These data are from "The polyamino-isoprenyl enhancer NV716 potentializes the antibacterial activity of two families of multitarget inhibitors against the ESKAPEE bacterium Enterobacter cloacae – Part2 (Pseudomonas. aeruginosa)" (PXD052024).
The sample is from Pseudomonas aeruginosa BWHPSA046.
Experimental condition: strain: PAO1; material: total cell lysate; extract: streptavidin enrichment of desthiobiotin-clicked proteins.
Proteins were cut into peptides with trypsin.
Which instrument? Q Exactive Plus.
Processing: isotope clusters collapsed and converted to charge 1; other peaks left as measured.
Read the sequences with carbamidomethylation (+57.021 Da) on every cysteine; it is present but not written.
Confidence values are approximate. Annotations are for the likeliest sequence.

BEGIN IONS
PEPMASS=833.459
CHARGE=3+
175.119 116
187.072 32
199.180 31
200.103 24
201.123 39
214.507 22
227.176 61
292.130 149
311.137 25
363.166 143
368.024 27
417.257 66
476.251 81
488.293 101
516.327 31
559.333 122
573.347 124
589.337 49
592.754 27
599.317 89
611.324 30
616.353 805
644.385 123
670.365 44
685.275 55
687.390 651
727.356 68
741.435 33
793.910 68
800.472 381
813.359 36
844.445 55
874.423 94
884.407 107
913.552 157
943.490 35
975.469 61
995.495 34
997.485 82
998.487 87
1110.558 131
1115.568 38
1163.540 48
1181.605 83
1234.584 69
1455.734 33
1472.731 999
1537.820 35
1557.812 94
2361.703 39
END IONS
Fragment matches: 175.12 [y1 +R]; 417.26 [y3 +K[+43.0058]A]; 488.29 [y4 +A]; 559.33 [y5 +A]; 616.35 [y6 +G]; 687.39 [y7 +A]; 800.47 [y8 +L]; 913.55 [y9 +L]; 292.13 [b2 +YQ]; 363.17 [b3 +A]; 476.25 [b4 +L]; 589.34 [b5 +I]; 1115.57 [b10]; 1472.73 [b13 +IED]; 670.37 [y7-NH3]; 199.18 [int. LI-CO]; 200.10 [int. QA]; 227.18 [int. LI]
Best hit: YQALIAKPDDIEDILLAGAAK[+43.0058]AR
Estimated probability: 90%
Competing matches: none
Modified residues: carbamylation on K21 | Molecular formula: C111H184N30O35 | Theoretical neutral mass: 2497.3540 Da | Explained intensity: 68% | Backbone bonds with an ion: 14 of 22 | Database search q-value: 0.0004 | Protein match: Tryptophan--tRNA ligase (trpS, Q9HVX6) | Residues: 295-317 | Neutral mass: 2497.355 Da | Residues whose order the peaks leave open: Y1-Q2, A6-D10, I11-D13, K21-A22